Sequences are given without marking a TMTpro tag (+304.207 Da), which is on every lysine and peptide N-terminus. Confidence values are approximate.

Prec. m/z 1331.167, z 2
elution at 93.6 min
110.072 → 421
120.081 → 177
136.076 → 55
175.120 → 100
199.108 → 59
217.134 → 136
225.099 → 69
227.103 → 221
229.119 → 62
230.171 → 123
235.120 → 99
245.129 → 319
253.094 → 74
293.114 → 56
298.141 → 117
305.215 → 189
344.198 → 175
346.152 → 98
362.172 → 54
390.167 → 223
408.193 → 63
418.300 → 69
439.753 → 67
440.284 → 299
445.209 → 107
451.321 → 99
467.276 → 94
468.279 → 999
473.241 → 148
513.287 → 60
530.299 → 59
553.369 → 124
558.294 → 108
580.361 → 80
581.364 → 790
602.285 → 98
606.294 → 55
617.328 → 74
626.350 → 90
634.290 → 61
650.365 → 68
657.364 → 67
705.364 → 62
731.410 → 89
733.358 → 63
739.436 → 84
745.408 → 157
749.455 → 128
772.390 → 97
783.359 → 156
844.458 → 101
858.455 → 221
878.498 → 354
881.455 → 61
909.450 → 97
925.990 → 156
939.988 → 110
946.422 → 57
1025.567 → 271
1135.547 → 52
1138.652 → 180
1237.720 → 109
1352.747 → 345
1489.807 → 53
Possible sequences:
#1 YLPAEFLVDHPEYPFVEEY (confidence 0.99)
Matched intensity: 79%
Precursor neutral mass: 2660.319 Da
Residues the ladder does not order: P3-A4, P11-E12, P14-Y19
Fragment matches:
110.072 → 421 imm. H
120.081 → 177 imm. F
136.076 → 55 imm. Y
175.120 → 100 unassigned
199.108 → 59 internal-PE-CO
217.134 → 136 internal-PF-CO
225.099 → 69 internal-DH-CO
227.103 → 221 internal-PE
229.119 → 62 internal-VE
230.171 → 123 unassigned
235.120 → 99 internal-HP
245.129 → 319 internal-PF
253.094 → 74 internal-DH
293.114 → 56 y2-H2O+
298.141 → 117 internal-PAE
305.215 → 189 whole tag
344.198 → 175 internal-PFV
346.152 → 98 unassigned
362.172 → 54 unassigned
390.167 → 223 internal-PEY
408.193 → 63 internal-YPF
418.300 → 69 unassigned
439.753 → 67 unassigned
440.284 → 299 a1+
445.209 → 107 internal-PAEF
451.321 → 99 unassigned
467.276 → 94 unassigned
468.279 → 999 b1+
473.241 → 148 internal-PFVE
513.287 → 60 unassigned
530.299 → 59 unassigned
553.369 → 124 a2+
558.294 → 108 internal-PAEFL
580.361 → 80 unassigned
581.364 → 790 b2+
602.285 → 98 internal-PFVEE
606.294 → 55 unassigned
617.328 → 74 unassigned
626.350 → 90 unassigned
634.290 → 61 internal-PEYPF
650.365 → 68 unassigned
657.364 → 67 internal-PAEFLV
705.364 → 62 unassigned
731.410 → 89 unassigned
733.358 → 63 internal-PEYPFV
739.436 → 84 unassigned
745.408 → 157 b10++
749.455 → 128 b4+
772.390 → 97 unassigned
783.359 → 156 y6+
844.458 → 101 unassigned
858.455 → 221 b12++
878.498 → 354 b5+
881.455 → 61 unassigned
909.450 → 97 unassigned
925.990 → 156 unassigned
939.988 → 110 b13++
946.422 → 57 y7+
1025.567 → 271 b6+
1135.547 → 52 unassigned
1138.652 → 180 b7+
1237.720 → 109 b8+
1352.747 → 345 b9+
1489.807 → 53 b10+

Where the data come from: The material is from Mus musculus. Liver fractions run on short gels, in-gel trypsin digestion, TMT 18-plex labelling, pooled, basic pH reverse-phase offline fractionation, nano C18 acidic LC-MS/MS (90 min) in data-dependent HCD mode. Recorded for this sample: run type: fraction series; material: liver; fraction: 40. enzyme=trypsin. Instrument: Orbitrap Exploris 480; fragmentation: HCD.